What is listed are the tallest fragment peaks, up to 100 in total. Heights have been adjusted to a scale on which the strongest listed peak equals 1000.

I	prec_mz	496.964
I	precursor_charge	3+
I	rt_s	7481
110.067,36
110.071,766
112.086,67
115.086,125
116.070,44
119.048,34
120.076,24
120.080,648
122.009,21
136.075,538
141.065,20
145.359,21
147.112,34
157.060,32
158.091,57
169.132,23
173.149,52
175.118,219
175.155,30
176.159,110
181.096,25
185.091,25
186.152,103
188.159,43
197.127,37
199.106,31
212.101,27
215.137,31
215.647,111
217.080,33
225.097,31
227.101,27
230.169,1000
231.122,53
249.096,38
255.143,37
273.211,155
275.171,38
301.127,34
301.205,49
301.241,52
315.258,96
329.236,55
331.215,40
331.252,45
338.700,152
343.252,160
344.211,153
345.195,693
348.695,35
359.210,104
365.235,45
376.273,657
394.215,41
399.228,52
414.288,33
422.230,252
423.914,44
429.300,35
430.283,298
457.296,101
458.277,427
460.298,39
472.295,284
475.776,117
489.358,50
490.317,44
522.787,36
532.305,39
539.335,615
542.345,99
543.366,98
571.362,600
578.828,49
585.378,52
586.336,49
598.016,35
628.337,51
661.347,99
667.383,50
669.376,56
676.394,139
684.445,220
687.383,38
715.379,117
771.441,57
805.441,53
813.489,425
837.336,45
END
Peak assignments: 376.273 (y1) | 539.335 (y2) | 676.394 (y3) | 338.700 (y3++) | 805.441 (y4) | 345.195 (b1) | 458.277 (b2) | 571.362 (b3) | 684.445 (b4) | 813.489 (b5) | 475.776 (b6++) | 394.215 (y4-H2O++) | 430.283 (a2) | 543.366 (a3) | 301.127 (int HY) | 110.071 (H immonium) | 136.075 (Y immonium) | 230.169 (cleaved tag)
Leading candidate: (tmt)-DILIEHYK(tmt)
Est. probability: 99%
Mods: a TMT 6/10/11-plex tag on the N-terminus and a TMT 6/10/11-plex tag on K8; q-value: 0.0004; Measured neutral mass: 1487.870 Da; Order taken from the database: none

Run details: Species listed for the study: Mus musculus and Rattus norvegicus. Peptides were generated by digestion with trypsin. Instrument of acquisition: Q Exactive HF.